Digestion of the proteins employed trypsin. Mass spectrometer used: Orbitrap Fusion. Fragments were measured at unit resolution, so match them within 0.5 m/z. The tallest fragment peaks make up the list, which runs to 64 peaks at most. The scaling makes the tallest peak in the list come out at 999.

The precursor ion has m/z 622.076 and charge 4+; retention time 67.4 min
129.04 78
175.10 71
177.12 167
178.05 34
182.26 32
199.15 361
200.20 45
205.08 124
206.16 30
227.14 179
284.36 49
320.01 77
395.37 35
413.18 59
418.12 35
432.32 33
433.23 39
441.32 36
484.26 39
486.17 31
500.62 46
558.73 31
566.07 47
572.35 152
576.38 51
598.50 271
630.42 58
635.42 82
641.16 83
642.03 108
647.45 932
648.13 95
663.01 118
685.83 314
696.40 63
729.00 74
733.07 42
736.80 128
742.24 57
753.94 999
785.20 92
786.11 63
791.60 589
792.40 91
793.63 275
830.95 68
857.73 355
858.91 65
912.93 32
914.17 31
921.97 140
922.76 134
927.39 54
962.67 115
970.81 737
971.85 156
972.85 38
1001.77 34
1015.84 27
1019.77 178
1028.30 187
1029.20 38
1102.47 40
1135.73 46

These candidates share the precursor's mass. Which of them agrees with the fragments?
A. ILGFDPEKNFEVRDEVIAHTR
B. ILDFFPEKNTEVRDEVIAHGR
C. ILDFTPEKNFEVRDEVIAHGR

Option A. The b and y ion matches total 23 for A, 7 for B and 6 for C.

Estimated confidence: 99%
Peak labels: 175.10 -> y1, 199.15 -> a2, 227.14 -> b2, 284.36 -> b3, 484.26 -> y4, 572.35 -> b10-18^2 or y14^3, 598.50 -> y10^2, 647.45 -> y16^3, 663.01 -> y11^2, 685.83 -> y17^3, 696.40 -> y6, 736.80 -> y12^2, 753.94 -> y19^3, 791.60 -> y20^3, 793.63 -> y13^2, 830.95 -> b14^2, 857.73 -> y14^2, 921.97 -> y15^2, 970.81 -> y16^2, 1001.77 -> b17^2, 1028.30 -> y17^2 or b18-18^2